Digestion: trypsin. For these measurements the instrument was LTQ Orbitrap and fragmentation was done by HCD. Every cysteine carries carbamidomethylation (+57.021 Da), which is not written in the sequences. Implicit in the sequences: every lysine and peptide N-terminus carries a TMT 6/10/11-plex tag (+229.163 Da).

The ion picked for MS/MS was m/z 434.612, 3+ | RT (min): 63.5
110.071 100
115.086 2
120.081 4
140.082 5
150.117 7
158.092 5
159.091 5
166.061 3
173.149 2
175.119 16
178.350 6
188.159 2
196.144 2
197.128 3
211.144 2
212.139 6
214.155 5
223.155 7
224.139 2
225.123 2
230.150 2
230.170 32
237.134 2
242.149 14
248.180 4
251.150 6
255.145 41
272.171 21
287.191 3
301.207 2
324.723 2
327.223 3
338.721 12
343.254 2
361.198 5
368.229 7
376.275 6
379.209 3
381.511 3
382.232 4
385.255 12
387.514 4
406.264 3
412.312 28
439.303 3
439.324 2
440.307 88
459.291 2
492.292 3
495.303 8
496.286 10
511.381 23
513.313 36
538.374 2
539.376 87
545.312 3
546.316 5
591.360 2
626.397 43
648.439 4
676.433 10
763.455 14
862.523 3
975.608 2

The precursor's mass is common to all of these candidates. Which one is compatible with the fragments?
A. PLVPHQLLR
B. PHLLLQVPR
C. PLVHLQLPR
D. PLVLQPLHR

C. Number of matched b and y ions: 8 for A, 4 for B, 15 for C and 8 for D.

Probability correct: 99%
Interpreted peaks: 175.12 = y1+; 272.17 = y2+; 385.26 = y3+; 513.31 = y4+; 626.40 = y5+; 763.46 = y6+; 382.23 = y6++; 862.52 = y7+; 975.61 = y8+; 327.22 = b1+; 440.31 = b2+; 539.38 = b3+; 676.43 = b4+; 338.72 = b4++; 459.29 = b6++; 158.09 = y1-NH3+; 255.15 = y2-NH3+; 368.23 = y3-NH3+; 495.30 = y4-H2O+; 496.29 = y4-NH3+; 412.31 = a2+; 511.38 = a3+; 648.44 = a4+; 211.14 = int. LP; 214.16 = int. LQ-CO; 223.16 = int. HL-CO; 237.13 = int. VH; 242.15 = int. LQ; 251.15 = int. HL; 379.21 = int. HLQ; 492.29 = int. HLQL; 110.07 = immonium H; 230.17 = intact tag